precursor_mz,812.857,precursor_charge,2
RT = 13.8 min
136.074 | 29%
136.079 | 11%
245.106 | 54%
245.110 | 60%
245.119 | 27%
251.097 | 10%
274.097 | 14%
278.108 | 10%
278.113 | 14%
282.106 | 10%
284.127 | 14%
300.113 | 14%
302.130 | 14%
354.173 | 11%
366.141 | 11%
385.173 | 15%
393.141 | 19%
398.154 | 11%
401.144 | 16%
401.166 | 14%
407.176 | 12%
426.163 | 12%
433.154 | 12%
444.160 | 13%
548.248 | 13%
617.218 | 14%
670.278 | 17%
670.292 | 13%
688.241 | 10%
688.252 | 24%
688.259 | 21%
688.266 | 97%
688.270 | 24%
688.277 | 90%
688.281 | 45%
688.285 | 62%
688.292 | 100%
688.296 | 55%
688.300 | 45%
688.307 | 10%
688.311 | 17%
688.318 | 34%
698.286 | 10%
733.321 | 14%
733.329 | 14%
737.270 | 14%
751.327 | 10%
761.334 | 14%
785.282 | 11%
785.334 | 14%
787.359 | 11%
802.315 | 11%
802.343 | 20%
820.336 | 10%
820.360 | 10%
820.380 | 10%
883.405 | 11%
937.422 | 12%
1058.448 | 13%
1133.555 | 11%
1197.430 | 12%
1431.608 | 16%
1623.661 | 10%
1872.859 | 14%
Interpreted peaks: Y immonium = 136.07, y2 = 245.11, int PDS-H2O = 282.11, y3-H2O = 284.13, int PDS = 300.11, y3 = 302.13, int DYN = 393.14, y7-H2O = 670.28, y7 = 688.28, b7-H2O = 733.32, b7 = 751.33, y8 = 787.36, b8-H2O = 820.34, b9 = 937.42
Rank 1: TDYNASVSVPDSSGPE
Match probability: 90%
Modifications: none | Calculated mass: 1623.6900 Da | Matched intensity: 23% | Bond coverage: 5 of 15 | Source protein: Heterogeneous nuclear ribonucleoprotein K (HNRNPK, P61978) | Protein positions: 70-85 | Neutral mass: 1623.699 Da | Order taken from the database: T1-V7, P10-S13, P15-E16

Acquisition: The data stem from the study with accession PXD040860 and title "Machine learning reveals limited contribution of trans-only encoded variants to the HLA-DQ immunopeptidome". The sample was taken from Homo sapiens. Sample details: run type: fraction series; strain: IHW09060; material: HLA-homozygous B lymphoblastoid cells; medium: RPMI with 15% fetal bovine serum and sodium pyruvate; extract: HLA-DQ-bound peptides (SPVL3 antibody affinity eluate); fraction: RP-HPLC fraction 18. These peptides were analyzed without prior protease digestion. Instrument = TripleTOF 5600.